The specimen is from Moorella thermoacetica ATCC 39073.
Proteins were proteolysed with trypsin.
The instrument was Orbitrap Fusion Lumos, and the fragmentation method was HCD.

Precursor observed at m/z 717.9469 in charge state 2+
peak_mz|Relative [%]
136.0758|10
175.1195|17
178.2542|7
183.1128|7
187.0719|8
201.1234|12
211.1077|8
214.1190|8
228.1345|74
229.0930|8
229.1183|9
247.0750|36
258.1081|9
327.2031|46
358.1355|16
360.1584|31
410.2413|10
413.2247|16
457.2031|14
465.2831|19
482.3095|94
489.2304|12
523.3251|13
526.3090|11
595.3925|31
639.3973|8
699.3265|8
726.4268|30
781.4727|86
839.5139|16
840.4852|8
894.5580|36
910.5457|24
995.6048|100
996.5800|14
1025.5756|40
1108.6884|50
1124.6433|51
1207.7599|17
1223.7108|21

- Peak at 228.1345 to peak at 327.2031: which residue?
  Observed 99.0686, residue mass 99.0684, matched to valine (V).

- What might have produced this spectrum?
  LNVITIWLPPLR
Match probability: 99%
Could also be: nothing close

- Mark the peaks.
  175.1195  y1
211.1077  b2-NH3
214.1190  internal NV
228.1345  b2
327.2031  b3
465.2831  y4-NH3
482.3095  y4
523.3251  b5-H2O
595.3925  y5
781.4727  y6
894.5580  y7
995.6048  y8
1108.6884  y9
1207.7599  y10
Probably mixed in: MDILVNNEVVDALSLITHR/3 at m/z 718.05, with b2 247.0750, b3 360.1584, y3 413.2247, y4 526.3090, y5 639.3973, y6 726.4268, y7 839.5139, y8 910.5457, y9 1025.5756, y10 1124.6433, y11 1223.7108